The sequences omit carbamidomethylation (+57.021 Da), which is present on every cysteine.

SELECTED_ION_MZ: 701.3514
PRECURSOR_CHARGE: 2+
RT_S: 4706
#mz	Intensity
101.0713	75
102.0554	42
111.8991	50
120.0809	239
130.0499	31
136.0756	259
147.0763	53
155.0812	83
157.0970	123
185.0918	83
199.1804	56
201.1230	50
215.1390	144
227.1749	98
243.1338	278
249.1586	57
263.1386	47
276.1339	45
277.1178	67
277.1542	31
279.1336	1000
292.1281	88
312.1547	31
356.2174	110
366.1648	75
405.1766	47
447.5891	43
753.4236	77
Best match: LELYQFELSPY (confidence 60%)
Ion assignments:
101.0713 → immonium Q
102.0554 → immonium E
120.0809 → immonium F
136.0756 → immonium Y
157.0970 → int. SP-CO
185.0918 → int. SP
201.1230 → int. LS
215.1390 → a2
243.1338 → b2
249.1586 → int. LY-CO
276.1339 → int. QF
277.1178 → int. FE
277.1542 → int. LY
279.1336 → y2
292.1281 → int. YQ
356.2174 → b3
366.1648 → y3
405.1766 → int. QFE

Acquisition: Sample organism: Synechococcus elongatus PCC 7942 = FACHB-805. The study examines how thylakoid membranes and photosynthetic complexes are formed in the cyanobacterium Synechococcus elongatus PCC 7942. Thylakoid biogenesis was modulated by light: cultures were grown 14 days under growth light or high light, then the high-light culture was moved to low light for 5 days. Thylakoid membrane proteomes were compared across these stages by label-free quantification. The sample: strain: PCC 7942; material: isolated thylakoid membranes; genotype: wild type; medium: BG11; treatment: growth light (40 µmol photons m-2 s-1); time: 14 days. The protein sample was treated with trypsin for digestion. For these measurements the instrument was Q Exactive.